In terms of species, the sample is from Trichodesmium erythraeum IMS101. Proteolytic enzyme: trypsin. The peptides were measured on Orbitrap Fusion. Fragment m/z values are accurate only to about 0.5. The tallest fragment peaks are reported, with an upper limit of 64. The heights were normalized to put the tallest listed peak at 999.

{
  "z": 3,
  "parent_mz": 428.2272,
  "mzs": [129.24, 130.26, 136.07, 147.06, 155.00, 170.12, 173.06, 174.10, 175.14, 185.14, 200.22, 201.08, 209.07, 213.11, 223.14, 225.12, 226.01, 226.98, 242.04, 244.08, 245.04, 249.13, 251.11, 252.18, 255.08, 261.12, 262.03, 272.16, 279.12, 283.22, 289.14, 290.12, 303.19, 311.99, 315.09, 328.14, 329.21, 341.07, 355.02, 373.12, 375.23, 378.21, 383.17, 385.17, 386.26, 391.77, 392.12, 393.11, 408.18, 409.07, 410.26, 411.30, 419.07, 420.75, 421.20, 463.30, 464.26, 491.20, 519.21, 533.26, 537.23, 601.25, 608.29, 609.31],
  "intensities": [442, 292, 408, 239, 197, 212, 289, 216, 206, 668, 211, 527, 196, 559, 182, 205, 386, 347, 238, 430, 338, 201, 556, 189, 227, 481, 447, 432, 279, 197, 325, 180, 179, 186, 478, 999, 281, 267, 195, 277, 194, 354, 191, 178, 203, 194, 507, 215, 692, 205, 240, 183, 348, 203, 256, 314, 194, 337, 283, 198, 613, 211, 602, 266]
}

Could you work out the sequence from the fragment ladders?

The precursor's neutral mass is 1281.660 Da, given m/z 428.2272 and charge 3+.

We read the y series from the C-terminus, starting from water plus a proton (19.018):
y1 147.06: +128.04 = K/Q
y2 261.12: +114.06 = N
y3 408.18: +147.06 = F
y4 537.23: +129.05 = E
y5 608.29: +71.06 = A
The whole peptide (MH+) lies 674.38 above the last y ion, matching unidentified residues

b ladder from the N-terminus, baseline proton = 1.007:
b2 213.11: +212.10 = perhaps D + P, or L/I + V (order unknown)
b3 328.14: +115.03 = D
b4 491.20: +163.06 = Y

From b 491.20, y 608.29 and the neutral mass: 184.18 = perhaps A + L/I, or P + S (order unknown)

These singly charged ions give only part of the sequence: (212.10 Da)DY(184.18 Da)AEFN(K/Q).

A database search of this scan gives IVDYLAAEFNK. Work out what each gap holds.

Gap 212.10 -> IV (212.152)
Gap 184.18 -> LA (184.121)
Its calculated mass is 1281.661 Da, and the precursor gives 1281.660.

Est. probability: 0.99
Ion assignments:
* 136.07 = immonium Y
* 147.06 = y1
* 185.14 = a2
* 213.11 = b2
* 261.12 = y2
* 328.14 = b3
* 408.18 = y3
* 409.07 = y3 isotope
* 491.20 = b4
* 519.21 = y4-H2O
* 537.23 = y4
* 608.29 = y5
* 609.31 = y5 isotope